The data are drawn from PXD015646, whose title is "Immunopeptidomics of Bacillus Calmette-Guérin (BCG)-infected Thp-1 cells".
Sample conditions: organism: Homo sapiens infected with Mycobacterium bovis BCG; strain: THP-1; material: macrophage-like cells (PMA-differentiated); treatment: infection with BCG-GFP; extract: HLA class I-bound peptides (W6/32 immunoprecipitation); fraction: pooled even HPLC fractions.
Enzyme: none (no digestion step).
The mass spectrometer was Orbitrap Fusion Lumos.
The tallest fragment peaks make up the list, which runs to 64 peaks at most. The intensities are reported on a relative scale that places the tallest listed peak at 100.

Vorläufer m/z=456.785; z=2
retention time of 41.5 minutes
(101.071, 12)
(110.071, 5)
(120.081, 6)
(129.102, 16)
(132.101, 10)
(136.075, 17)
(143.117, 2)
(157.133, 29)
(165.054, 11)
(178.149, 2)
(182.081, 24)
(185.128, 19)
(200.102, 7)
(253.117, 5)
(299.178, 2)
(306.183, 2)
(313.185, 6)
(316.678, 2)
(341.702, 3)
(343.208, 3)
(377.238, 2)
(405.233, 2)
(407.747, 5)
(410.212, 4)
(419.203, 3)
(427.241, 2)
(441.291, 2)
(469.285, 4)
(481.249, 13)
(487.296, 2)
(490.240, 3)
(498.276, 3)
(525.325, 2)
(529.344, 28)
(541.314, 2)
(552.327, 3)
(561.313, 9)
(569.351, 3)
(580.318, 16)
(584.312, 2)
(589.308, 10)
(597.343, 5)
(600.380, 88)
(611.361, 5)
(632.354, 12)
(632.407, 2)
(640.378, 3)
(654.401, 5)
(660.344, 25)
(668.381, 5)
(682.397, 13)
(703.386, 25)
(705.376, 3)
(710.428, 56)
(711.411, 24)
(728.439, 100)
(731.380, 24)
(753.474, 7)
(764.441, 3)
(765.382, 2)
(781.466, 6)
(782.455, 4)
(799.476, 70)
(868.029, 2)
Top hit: LAQAARAVL (almost certain)
PTMs: none | Matched intensity: 56% | Bond coverage: 7 of 8 | Precursor neutral mass: 911.555 Da | Residues whose order the peaks leave open: A5-R6
Labelled peaks:
(101.071, 12) immonium Q
(110.071, 5) unknown
(120.081, 6) unknown
(129.102, 16) unknown
(132.101, 10) y1
(136.075, 17) unknown
(143.117, 2) unknown
(157.133, 29) a2
(165.054, 11) unknown
(178.149, 2) unknown
(182.081, 24) unknown
(185.128, 19) b2
(200.102, 7) int AQ
(253.117, 5) unknown
(299.178, 2) unknown
(306.183, 2) b6(2+)
(313.185, 6) b3
(316.678, 2) unknown
(341.702, 3) b7(2+)
(343.208, 3) unknown
(377.238, 2) unknown
(405.233, 2) unknown
(407.747, 5) unknown
(410.212, 4) unknown
(419.203, 3) unknown
(427.241, 2) int QAAR
(441.291, 2) unknown
(469.285, 4) unknown
(481.249, 13) unknown
(487.296, 2) unknown
(490.240, 3) unknown
(498.276, 3) unknown
(525.325, 2) unknown
(529.344, 28) y5
(541.314, 2) unknown
(552.327, 3) unknown
(561.313, 9) unknown
(569.351, 3) unknown
(580.318, 16) unknown
(584.312, 2) unknown
(589.308, 10) unknown
(597.343, 5) unknown
(600.380, 88) y6
(611.361, 5) b6
(632.354, 12) unknown
(632.407, 2) unknown
(640.378, 3) unknown
(654.401, 5) a7
(660.344, 25) unknown
(668.381, 5) unknown
(682.397, 13) b7
(703.386, 25) unknown
(705.376, 3) unknown
(710.428, 56) unknown
(711.411, 24) y7-17
(728.439, 100) y7
(731.380, 24) unknown
(753.474, 7) a8
(764.441, 3) b8-17
(765.382, 2) unknown
(781.466, 6) b8
(782.455, 4) y8-17
(799.476, 70) y8
(868.029, 2) unknown